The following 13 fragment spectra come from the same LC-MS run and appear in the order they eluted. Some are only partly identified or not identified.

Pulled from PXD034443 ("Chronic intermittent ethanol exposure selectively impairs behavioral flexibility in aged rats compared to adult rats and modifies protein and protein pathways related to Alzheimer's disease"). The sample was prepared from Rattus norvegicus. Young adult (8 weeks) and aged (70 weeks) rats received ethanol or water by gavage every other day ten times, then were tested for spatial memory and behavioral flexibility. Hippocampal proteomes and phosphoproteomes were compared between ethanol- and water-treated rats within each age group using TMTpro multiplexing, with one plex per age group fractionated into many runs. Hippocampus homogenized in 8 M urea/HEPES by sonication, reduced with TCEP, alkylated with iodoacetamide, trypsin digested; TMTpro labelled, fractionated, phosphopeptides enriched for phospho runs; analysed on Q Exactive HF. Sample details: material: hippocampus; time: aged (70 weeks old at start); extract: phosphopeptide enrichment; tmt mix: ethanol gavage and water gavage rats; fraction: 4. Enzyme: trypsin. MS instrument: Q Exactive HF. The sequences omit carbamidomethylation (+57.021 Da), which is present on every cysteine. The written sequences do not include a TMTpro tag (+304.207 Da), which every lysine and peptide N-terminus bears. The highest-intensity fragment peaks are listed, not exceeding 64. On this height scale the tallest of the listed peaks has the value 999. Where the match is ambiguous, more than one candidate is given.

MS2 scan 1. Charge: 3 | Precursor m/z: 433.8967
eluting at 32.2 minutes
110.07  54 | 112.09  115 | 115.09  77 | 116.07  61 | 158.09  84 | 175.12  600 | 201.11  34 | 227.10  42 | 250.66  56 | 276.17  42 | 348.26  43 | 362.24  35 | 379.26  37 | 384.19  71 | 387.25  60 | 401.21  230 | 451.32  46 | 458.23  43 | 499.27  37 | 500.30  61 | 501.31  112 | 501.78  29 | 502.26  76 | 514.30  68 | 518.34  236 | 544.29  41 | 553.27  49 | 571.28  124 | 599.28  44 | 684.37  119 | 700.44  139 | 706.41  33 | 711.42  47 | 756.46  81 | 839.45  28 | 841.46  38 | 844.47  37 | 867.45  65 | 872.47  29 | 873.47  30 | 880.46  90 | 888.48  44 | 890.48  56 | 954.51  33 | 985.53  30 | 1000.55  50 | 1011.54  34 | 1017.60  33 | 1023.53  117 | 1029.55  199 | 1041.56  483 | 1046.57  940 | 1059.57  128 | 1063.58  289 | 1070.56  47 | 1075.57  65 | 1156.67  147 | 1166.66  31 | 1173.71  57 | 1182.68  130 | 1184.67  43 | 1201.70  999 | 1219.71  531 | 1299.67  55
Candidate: GRIS[+79.9663]TPER
Match confidence: 0.90
Lower-ranked matches: GRIST[+79.9663]PER (prob. 0.05)
The fragments leave the site open.
Precursor error: +1.1 ppm
Intensity explained: 27%
Residues the ladder does not order: I3-S4, P6-E7
Peaks accounted for for the leading candidate:
  175.12 y1
  518.34 b2
  401.21 y3
  700.44 b4-H3PO4
  571.28 y5-H3PO4
  684.37 y6-H3PO4
  112.09 imm. R-NH3
  501.31 b2-NH3
  158.09 y1-NH3
  502.26 y4
  384.19 y3-NH3
  514.30 b7-H3PO4 2+
  1299.67 p
  362.24 b1
  201.11 y3 2+

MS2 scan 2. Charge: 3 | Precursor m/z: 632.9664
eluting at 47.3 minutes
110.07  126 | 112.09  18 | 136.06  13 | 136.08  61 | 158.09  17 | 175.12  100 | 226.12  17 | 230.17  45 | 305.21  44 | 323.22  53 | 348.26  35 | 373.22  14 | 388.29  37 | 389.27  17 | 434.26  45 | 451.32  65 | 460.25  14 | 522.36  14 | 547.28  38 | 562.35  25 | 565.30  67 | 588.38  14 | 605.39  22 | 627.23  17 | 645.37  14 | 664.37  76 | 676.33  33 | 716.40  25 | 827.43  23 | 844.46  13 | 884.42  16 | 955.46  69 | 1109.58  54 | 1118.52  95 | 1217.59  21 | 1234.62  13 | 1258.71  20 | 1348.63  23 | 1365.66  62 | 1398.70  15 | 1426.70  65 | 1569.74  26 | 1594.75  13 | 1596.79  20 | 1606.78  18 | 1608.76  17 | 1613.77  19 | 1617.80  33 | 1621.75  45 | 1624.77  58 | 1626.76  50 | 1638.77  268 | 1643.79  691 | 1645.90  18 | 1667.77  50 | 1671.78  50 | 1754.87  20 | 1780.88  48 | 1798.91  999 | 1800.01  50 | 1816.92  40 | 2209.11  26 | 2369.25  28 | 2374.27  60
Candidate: EMVYAS[+79.9663]RESSPTR
Match confidence: 0.98
Precursor error: +0.0 ppm
Intensity explained: 16%
Residues the ladder does not order: A5-R7, P11-T12
Peaks accounted for:
  175.12 y1
  664.37 b3
  565.30 b2
  1426.70 b10-H3PO4
  1365.66 y12-H3PO4
  136.08 imm. Y
  434.26 b1
  305.21 tag ion
  547.28 y5
  676.33 y6
  827.43 b4
  112.09 imm. R-NH3
  158.09 y1-NH3
  460.25 y4
  373.22 y3
  1234.62 y11-H3PO4

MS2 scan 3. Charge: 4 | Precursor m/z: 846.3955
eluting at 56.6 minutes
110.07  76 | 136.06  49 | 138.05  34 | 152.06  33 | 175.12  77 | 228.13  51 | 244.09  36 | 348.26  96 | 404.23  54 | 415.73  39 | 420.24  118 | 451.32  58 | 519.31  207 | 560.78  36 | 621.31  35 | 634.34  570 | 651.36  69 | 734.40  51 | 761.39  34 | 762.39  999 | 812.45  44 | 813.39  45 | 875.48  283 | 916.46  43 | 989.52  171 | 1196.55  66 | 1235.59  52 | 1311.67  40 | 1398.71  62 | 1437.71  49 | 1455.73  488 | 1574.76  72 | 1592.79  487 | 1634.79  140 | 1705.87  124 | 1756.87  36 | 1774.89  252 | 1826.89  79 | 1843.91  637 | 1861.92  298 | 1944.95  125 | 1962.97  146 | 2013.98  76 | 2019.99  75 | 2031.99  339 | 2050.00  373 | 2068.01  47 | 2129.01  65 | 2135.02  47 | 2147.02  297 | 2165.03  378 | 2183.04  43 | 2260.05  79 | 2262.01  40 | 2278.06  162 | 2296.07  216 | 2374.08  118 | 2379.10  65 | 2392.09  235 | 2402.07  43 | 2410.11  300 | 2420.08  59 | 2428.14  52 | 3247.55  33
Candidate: DVDQINMDSTSS[+79.9663]LHGSSLHRPSTEQTR
Match confidence: 0.75
Lower-ranked matches: DVDQINMDSTS[+79.9663]SLHGSSLHRPSTEQTR (prob. 0.20)
The fragments leave the site open.
Peaks accounted for for the leading candidate:
  762.39 b4
  634.34 b3
  1455.73 y13
  1592.79 y14
  2165.03 y20-H3PO4
  2050.00 y19-H3PO4
  2410.11 y22-H3PO4
  1861.92 y17-H3PO4
  875.48 b5
  1774.89 y16-H3PO4
  2296.07 y21-H3PO4
  519.31 b2
  989.52 b6
  1962.97 y18-H3PO4
  1705.87 y15
  420.24 b1
  175.12 y1
  110.07 imm. H
  1398.71 y12
  404.23 y3
  1235.59 b8
  228.13 internal-IN
  734.40 a4
  1437.71 y13-H2O
  1311.67 y11
  244.09 internal-DQ

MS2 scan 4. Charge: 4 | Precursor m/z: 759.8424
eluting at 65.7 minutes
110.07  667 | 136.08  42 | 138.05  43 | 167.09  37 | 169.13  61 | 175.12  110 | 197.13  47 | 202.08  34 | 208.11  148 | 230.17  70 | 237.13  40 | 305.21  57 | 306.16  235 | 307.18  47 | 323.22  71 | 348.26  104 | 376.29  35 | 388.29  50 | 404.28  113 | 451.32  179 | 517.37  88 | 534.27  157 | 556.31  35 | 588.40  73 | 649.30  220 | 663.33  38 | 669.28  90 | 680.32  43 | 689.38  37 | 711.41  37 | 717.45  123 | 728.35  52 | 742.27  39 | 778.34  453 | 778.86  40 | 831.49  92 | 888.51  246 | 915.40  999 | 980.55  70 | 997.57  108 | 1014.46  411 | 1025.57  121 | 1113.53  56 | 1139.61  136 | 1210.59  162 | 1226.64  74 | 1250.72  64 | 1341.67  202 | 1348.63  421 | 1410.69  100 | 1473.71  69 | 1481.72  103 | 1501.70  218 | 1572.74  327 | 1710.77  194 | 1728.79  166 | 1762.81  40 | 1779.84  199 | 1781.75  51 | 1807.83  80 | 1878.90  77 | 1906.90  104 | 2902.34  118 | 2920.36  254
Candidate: VLAENGHNSDCASS[+79.9663]PVVHEDVEMR
Match confidence: 0.80
Lower-ranked matches: VLAENGHNSDCAS[+79.9663]SPVVHEDVEMR (prob. 0.20)
The fragments leave the site open.
Peaks accounted for for the leading candidate:
  915.40 y7
  110.07 imm. H
  778.34 y6
  1014.46 y8
  1572.74 b12
  888.51 b6
  306.16 y2
  649.30 y5
  1501.70 b11
  1341.67 b10
  1728.79 b14-H3PO4
  1210.59 y10
  534.27 y4
  1139.61 b8
  717.45 b4
  1025.57 b7
  404.28 b1
  175.12 y1
  997.57 a7
  831.49 b5
  517.37 b2
  1226.64 b9
  588.40 b3
  1473.71 a11
  169.13 internal-PV-CO
  305.21 tag ion
  1113.53 y9
  197.13 internal-PV
  237.13 internal-VH
  376.29 a1
  202.08 internal-NS

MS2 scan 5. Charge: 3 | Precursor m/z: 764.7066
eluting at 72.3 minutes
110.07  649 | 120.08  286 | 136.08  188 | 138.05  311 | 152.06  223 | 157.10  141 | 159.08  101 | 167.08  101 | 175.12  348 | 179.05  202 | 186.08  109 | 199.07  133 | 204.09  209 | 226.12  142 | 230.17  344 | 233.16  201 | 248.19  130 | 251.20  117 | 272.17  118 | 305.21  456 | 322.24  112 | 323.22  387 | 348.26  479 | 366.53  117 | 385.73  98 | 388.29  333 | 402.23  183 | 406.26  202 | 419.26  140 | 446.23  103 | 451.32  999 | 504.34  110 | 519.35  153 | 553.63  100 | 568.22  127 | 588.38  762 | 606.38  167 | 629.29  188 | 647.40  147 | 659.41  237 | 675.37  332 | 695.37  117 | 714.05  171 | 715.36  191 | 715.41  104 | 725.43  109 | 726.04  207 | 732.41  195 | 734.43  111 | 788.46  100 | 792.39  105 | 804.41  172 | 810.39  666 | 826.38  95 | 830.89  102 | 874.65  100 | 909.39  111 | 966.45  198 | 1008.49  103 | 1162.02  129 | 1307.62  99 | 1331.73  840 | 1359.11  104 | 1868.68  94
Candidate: NFEDSS[+79.9663]PETLEAHK
Match confidence: 0.65
Lower-ranked matches: NFEDS[+79.9663]SPETLEAHK (prob. 0.25); NFEDSSPET[+79.9663]LEAHK (prob. 0.05)
The fragments leave the site open.
Peaks accounted for for the leading candidate:
  451.32 y1
  588.38 y2
  810.39 b4
  110.07 imm. H
  305.21 tag ion
  120.08 imm. F
  659.41 y3
  966.45 b6-H3PO4
  419.26 b1
  695.37 b3
  792.39 b4-H2O
  788.46 y4
  385.73 y4-H2O 2+

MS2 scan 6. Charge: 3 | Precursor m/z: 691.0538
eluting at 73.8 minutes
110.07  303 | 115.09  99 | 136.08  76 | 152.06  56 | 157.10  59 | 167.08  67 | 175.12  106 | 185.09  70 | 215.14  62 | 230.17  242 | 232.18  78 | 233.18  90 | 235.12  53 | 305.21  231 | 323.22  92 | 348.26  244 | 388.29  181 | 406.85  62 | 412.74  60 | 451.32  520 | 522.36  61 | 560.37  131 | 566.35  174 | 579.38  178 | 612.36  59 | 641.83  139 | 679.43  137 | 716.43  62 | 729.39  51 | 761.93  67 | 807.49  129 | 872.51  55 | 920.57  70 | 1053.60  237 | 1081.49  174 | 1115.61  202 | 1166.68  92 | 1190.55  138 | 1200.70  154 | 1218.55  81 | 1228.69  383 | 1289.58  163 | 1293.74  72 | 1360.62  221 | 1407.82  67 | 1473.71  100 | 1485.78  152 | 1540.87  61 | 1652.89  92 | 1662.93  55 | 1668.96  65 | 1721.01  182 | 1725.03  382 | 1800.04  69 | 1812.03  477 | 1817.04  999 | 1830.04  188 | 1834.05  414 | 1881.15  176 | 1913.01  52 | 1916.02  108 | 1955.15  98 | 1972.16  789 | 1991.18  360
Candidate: KSCS[+79.9663]LGALDK
Match confidence: 0.70
Lower-ranked matches: KS[+79.9663]CSLGALDK (prob. 0.20)
The fragments leave the site open.
Peaks accounted for for the leading candidate:
  451.32 y1
  1053.60 b4-H3PO4
  305.21 tag ion
  566.35 y2
  679.43 y3
  807.49 y5
  1166.68 b5-H3PO4
  920.57 y6
  761.93 b9-H3PO4 2+
  1407.82 b8-H3PO4
  612.36 b6-H3PO4 2+

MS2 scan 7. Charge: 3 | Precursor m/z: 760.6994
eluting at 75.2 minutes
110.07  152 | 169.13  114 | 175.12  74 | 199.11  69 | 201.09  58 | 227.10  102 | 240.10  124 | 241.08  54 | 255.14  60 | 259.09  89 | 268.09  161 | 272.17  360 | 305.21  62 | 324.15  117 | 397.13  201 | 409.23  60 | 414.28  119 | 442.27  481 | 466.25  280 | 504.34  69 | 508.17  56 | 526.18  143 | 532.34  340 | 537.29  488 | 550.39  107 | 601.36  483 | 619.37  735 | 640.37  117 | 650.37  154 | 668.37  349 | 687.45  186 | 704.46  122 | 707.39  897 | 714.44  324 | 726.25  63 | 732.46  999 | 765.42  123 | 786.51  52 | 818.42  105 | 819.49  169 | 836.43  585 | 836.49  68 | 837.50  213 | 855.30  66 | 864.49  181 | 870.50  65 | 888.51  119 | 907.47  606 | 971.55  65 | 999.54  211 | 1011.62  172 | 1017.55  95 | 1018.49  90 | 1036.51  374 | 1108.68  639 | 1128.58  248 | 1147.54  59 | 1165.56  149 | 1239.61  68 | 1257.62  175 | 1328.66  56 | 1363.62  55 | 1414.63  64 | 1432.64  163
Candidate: NISLSS[+79.9663]EEEAEGLAGHPR
Match confidence: 0.98
Precursor error: +0.4 ppm
Intensity explained: 62%
Residues the ladder does not order: N1-I2, S6-E7
Peaks accounted for:
  732.46 b4
  707.39 y7
  619.37 b3
  907.47 y9
  836.43 y8
  537.29 y5
  601.36 b3-H2O
  1036.51 y10
  272.17 y2
  532.34 b2
  714.44 b4-H2O
  466.25 y4
  819.49 b5
  650.37 y6
  110.07 imm. H
  1165.56 y11
  704.46 a4
  888.51 b6-H3PO4
  818.42 y8-H2O
  1017.55 b7-H3PO4
  1018.49 y10-H2O
  259.09 internal-EE
  175.12 y1
  504.34 a2
  305.21 tag ion
  409.23 y3
  255.14 y2-NH3
  1147.54 y11-H2O
  201.09 internal-EA
  1363.62 y13-H3PO4
  241.08 internal-EE-H2O

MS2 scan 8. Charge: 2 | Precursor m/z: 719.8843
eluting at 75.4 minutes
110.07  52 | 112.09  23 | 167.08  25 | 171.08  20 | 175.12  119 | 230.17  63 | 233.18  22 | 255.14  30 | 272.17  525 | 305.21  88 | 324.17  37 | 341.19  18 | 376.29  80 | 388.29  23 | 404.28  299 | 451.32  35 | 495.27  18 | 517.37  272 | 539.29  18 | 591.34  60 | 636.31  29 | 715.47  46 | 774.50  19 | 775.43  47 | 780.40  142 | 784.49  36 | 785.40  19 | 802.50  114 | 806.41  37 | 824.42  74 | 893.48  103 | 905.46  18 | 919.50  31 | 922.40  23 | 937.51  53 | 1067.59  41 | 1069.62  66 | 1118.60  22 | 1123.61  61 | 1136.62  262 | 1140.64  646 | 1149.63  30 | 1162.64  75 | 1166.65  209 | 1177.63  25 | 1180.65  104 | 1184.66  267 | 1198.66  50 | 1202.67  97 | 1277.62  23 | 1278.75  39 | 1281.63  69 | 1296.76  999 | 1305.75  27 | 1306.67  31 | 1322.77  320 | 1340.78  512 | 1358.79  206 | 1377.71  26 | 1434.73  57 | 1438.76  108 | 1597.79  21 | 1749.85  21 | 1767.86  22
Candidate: VLPTSPTS[+79.9663]PR
Match confidence: 0.98
Precursor error: -0.9 ppm
Intensity explained: 28%
Residues the ladder does not order: P3-T4, P6-S8
Peaks accounted for:
  272.17 y2
  404.28 b1
  517.37 b2
  175.12 y1
  802.50 b5
  1438.76 p
  305.21 tag ion
  376.29 a1
  824.42 y8-H3PO4
  1069.62 b8-H3PO4
  937.51 y9-H3PO4
  715.47 b4
  784.49 b5-H2O
  255.14 y2-NH3
  112.09 imm. R-NH3
  922.40 y8
  774.50 a5
  341.19 y3-H3PO4
  539.29 y5-H3PO4

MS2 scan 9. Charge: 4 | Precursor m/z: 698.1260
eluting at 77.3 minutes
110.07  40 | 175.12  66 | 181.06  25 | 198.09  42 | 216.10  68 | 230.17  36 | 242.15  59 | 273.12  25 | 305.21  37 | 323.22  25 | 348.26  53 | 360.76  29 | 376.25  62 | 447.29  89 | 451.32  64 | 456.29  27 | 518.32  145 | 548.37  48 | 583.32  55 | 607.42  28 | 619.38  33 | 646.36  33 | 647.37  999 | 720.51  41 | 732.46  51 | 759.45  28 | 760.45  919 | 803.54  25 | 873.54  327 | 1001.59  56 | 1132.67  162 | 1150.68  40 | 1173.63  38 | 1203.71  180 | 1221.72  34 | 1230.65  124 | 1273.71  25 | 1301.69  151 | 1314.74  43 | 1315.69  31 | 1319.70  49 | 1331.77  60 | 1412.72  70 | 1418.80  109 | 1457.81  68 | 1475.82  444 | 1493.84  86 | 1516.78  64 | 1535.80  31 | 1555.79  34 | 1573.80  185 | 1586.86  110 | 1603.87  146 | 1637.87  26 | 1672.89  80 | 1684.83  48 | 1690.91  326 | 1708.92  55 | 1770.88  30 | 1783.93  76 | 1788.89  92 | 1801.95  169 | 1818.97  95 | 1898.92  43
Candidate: AAAELLQSQGSQAGGSQT[+79.9663]LKR
Match confidence: 0.75
Lower-ranked matches: AAAELLQSQGSQAGGS[+79.9663]QTLKR (prob. 0.25)
The fragments leave the site open.
Peaks accounted for for the leading candidate:
  647.37 b4
  760.45 b5
  1475.82 y12-H3PO4
  873.54 b6
  1690.91 y14-H3PO4
  1573.80 y12
  1203.71 y9-H3PO4
  1132.67 y8-H3PO4
  1301.69 y9
  1603.87 y13-H3PO4
  518.32 b3
  1230.65 y8
  1418.80 y11-H3PO4
  1818.97 y15-H3PO4
  1788.89 y14
  447.29 b2
  1412.72 y10-NH3
  216.10 internal-QS
  175.12 y1
  1516.78 y11
  376.25 b1
  1331.77 y10-H3PO4
  242.15 internal-LQ
  1001.59 b7
  348.26 a1
  732.46 a5
  1684.83 y13-NH3
  1898.92 y15-H2O
  198.09 internal-QS-H2O
  720.51 y3
  1173.63 y7
  305.21 tag ion
  1555.79 y12-H2O
  619.38 a4
  1770.88 y14-H2O
  360.76 y3 2+
  607.42 y2
  273.12 internal-SQG
  803.54 y4-H3PO4
  1273.71 b10

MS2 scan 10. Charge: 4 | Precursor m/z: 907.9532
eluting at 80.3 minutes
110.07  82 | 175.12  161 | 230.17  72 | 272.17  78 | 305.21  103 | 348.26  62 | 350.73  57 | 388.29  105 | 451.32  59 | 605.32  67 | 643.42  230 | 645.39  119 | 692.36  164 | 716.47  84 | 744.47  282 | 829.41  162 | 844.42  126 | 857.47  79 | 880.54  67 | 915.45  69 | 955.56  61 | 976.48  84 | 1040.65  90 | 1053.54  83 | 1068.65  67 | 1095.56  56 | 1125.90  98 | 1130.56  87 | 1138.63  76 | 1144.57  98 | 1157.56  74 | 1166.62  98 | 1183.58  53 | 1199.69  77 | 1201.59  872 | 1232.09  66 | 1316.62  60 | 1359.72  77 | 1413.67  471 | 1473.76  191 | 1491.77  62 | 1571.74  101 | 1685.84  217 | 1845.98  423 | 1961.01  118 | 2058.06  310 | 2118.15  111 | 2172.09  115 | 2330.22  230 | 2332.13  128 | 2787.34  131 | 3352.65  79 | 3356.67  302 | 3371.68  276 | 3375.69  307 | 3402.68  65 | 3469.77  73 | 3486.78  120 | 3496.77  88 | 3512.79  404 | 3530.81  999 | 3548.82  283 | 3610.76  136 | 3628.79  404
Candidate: RLST[+79.9663]PNLMCNPDKPDGPAFHSSTLER
Match confidence: 0.65
Lower-ranked matches: RLS[+79.9663]TPNLMCNPDKPDGPAFHSSTLER (prob. 0.35)
The fragments leave the site open.
Peaks accounted for for the leading candidate:
  1201.59 y11
  1413.67 y13
  1845.98 y14
  3628.79 p
  2058.06 y16
  3356.67 b25-H3PO4
  744.47 b4-H3PO4
  2330.22 b15-H3PO4
  643.42 b3-H2O
  1685.84 b12-H3PO4
  1473.76 b10-H3PO4
  692.36 y6
  829.41 y7
  175.12 y1
  2787.34 y22
  2332.13 y18
  645.39 internal-PDK
  1961.01 y15
  2172.09 y17
  2118.15 b13-H3PO4
  305.21 tag ion
  1571.74 b10
  1144.57 y10
  1166.62 b7
  976.48 y8
  1053.54 b6
  110.07 imm. H
  857.47 internal-PDKPD
  1359.72 b9-H3PO4
  1199.69 b8-H3PO4
  1138.63 a7
  1157.56 y18-H2O 2+
  605.32 y5
  1068.65 b7-H3PO4
  1232.09 y19 2+
  955.56 b6-H3PO4
  1316.62 y12
  1183.58 y11-H2O

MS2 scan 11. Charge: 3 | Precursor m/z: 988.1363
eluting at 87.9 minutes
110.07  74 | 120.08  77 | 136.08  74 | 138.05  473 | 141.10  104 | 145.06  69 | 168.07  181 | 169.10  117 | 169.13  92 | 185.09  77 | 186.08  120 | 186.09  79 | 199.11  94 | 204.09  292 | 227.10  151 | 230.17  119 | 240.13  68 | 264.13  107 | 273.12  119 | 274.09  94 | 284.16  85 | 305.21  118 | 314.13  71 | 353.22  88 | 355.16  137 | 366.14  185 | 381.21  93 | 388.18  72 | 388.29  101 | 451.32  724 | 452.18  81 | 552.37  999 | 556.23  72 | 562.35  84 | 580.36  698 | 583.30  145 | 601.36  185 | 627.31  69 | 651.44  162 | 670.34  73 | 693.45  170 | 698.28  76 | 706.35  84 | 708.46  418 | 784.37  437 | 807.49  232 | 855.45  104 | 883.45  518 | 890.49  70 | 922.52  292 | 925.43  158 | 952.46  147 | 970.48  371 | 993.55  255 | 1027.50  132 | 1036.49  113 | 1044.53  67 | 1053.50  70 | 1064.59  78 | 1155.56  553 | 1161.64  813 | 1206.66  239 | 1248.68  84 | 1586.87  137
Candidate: YDSNVSGQSS[+79.9663]FGTSPAADNIEK
Match confidence: 0.55
Lower-ranked matches: YDSNVSGQS[+79.9663]SFGTSPAADNIEK (prob. 0.20); YDSNVSGQSSFGTS[+79.9663]PAADNIEK (prob. 0.15); YDSNVSGQSSFGT[+79.9663]SPAADNIEK (prob. 0.10)
The fragments leave the site open.
Peaks accounted for for the leading candidate:
  1161.64 y8
  451.32 y1
  580.36 y2
  1155.56 b8
  883.45 b5
  784.37 b4
  970.48 b6
  922.52 y5
  993.55 y6
  807.49 y4
  693.45 y3
  952.46 b6-H2O
  583.30 b2
  355.16 internal-PAAD
  1027.50 b7
  273.12 internal-SGQ
  305.21 tag ion
  169.10 internal-PA
  855.45 a5
  141.10 internal-PA-CO
  562.35 y2-H2O
  1248.68 y9
  186.09 internal-GQ
  1064.59 y7
  185.09 internal-SP
  120.08 imm. F
  136.08 imm. Y
  670.34 b3
  388.18 internal-SNVS
  145.06 internal-SG
  240.13 internal-PAA

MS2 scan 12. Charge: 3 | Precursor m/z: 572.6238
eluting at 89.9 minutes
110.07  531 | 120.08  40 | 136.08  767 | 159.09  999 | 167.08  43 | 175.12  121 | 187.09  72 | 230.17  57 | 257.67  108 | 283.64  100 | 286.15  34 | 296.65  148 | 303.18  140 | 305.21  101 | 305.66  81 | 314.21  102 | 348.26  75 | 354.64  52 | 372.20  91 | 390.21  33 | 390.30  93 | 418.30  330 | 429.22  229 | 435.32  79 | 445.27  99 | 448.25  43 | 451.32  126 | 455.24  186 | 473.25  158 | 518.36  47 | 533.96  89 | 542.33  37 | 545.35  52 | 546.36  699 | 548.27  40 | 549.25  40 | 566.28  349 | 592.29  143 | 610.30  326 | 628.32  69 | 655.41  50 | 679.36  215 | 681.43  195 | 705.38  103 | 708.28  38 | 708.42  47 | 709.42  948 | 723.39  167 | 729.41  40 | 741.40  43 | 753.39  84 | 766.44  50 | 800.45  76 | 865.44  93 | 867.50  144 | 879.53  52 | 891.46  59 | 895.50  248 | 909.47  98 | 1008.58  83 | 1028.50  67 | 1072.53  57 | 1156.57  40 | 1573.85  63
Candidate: LQYWLHTS[+79.9663]QR
Match confidence: 0.60
Lower-ranked matches: LQYWLHT[+79.9663]SQR (prob. 0.35)
The fragments leave the site open.
Peaks accounted for for the leading candidate:
  159.09 imm. W
  709.42 b3
  136.08 imm. Y
  546.36 b2
  110.07 imm. H
  418.30 b1
  610.30 y5-H3PO4
  895.50 b4
  681.43 a3
  455.24 y7-H3PO4 2+
  723.39 y6-H3PO4
  473.25 y4-H3PO4
  867.50 a4
  303.18 y2
  175.12 y1
  305.21 tag ion
  909.47 y7-H3PO4
  390.30 a1
  372.20 y3-H3PO4
  1008.58 b5
  305.66 y5-H3PO4 2+
  1072.53 y8-H3PO4
  354.64 y5 2+
  518.36 a2
  708.28 y5
  286.15 y2-NH3

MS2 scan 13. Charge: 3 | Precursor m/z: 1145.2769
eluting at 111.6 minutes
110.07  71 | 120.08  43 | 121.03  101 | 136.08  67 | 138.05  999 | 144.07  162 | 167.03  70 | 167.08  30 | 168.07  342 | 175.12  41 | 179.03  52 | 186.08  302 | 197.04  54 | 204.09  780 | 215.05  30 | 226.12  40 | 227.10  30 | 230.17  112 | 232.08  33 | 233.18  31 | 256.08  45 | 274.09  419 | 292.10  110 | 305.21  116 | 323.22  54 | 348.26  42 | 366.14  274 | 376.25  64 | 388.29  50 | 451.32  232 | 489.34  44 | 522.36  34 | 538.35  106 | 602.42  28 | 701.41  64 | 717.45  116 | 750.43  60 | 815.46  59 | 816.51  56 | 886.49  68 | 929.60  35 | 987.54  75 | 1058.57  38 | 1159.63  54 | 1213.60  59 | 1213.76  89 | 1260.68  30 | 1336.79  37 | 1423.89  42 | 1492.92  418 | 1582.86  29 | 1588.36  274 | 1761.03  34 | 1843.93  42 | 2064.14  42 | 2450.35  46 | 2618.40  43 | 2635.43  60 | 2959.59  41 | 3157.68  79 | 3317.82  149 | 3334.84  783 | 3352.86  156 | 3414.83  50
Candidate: ALLDVLQRPLS[+79.9663]PGNSESLTATANYSK
Match confidence: 0.98
Precursor error: -1.8 ppm
Intensity explained: 25%
Residues the ladder does not order: Q7-R8, P9-L10, P12-L18
Peaks accounted for:
  1492.92 b11-H3PO4
  451.32 y1
  717.45 b4
  305.21 tag ion
  538.35 y2
  1213.76 b8
  987.54 y6
  886.49 y5
  136.08 imm. Y
  701.41 y3
  376.25 b1
  2635.43 b23-H3PO4
  815.46 y4
  816.51 b5
  1159.63 y8
  2450.35 b21-H3PO4
  489.34 b2
  2064.14 b17-H3PO4
  348.26 a1
  1423.89 b10
  1843.93 y15
  1058.57 y7
  929.60 b6
  1761.03 b14-H3PO4
  1260.68 y21-H3PO4 2+
  602.42 b3